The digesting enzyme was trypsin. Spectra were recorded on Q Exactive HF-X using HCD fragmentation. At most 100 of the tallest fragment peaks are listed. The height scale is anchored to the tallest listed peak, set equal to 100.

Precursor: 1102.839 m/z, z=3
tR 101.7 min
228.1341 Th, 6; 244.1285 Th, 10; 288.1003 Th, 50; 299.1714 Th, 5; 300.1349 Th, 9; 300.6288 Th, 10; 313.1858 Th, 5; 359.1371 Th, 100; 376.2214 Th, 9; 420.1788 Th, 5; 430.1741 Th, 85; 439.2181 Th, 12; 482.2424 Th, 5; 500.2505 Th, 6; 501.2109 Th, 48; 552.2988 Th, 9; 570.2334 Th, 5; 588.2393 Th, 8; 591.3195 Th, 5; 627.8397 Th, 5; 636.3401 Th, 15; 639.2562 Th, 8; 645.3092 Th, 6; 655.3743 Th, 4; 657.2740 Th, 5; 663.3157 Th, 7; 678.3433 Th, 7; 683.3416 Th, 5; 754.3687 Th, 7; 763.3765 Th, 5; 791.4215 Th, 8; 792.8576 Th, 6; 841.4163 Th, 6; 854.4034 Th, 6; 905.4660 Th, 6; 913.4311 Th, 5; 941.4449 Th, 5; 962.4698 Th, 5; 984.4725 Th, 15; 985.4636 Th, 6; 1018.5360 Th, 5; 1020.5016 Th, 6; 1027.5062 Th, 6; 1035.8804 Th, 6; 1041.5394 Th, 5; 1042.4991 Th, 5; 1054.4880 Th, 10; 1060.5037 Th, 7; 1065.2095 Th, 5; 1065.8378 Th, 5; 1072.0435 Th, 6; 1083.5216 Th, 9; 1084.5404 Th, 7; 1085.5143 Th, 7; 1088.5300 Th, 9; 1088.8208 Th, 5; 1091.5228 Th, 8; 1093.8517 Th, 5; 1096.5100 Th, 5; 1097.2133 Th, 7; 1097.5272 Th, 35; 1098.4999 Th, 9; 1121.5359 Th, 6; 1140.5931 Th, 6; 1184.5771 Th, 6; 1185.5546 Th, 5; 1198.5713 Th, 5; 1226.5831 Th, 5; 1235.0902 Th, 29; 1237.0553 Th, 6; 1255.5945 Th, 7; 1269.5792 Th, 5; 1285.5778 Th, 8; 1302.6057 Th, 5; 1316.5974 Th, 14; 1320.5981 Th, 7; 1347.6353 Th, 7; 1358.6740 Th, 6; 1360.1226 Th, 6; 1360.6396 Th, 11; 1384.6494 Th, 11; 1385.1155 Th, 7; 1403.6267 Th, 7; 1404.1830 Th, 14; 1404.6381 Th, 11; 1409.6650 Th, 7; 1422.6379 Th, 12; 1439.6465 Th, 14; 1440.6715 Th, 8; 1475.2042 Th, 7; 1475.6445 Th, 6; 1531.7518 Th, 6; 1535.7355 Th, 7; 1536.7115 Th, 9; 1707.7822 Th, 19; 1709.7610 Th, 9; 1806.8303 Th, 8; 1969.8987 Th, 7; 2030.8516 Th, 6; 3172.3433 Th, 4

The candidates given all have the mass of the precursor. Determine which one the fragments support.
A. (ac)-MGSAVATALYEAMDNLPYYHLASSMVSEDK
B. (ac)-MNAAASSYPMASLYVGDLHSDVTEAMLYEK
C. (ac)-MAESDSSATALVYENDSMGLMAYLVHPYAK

(ac)-MNAAASSYPMASLYVGDLHSDVTEAMLYEK, choice B. Ion types: b and y; matched: 0 for A, 25 for B and 0 for C.

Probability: 99%
Identified fragments: 439.2181 y3 +YEK, 552.2988 y4 +L, 683.3416 y5 +M, 754.3687 y6 +A, 984.4725 y8 +TE, 1083.5216 y9 +V, 1198.5713 y10 +D, 1285.5778 y11 +S, 1422.6379 y12 +H, 1535.7355 y13 +L, 1707.7822 y15 +GD, 854.4034 y15++, 1806.8303 y16 +V, 1969.8987 y17 +Y, 985.4636 y17++, 1085.5143 y19++ +SL, 1235.0902 y22++ +PMA, 1316.5974 y23++ +Y, 1360.1226 y24++ +S, 1403.6267 y25++ +S, 288.1003 b2 +(ac)-MN, 359.1371 b3 +A, 430.1741 b4 +A, 501.2109 b5 +A, 588.2393 b6 +S, 1404.6381 y12-H2O, 1226.5831 y22-NH3++, 570.2334 b6-H2O, 657.2740 b7-H2O, 300.1349 int PMA, 376.2214 int LYV, 500.2505 int PMASL, 663.3157 int PMASLY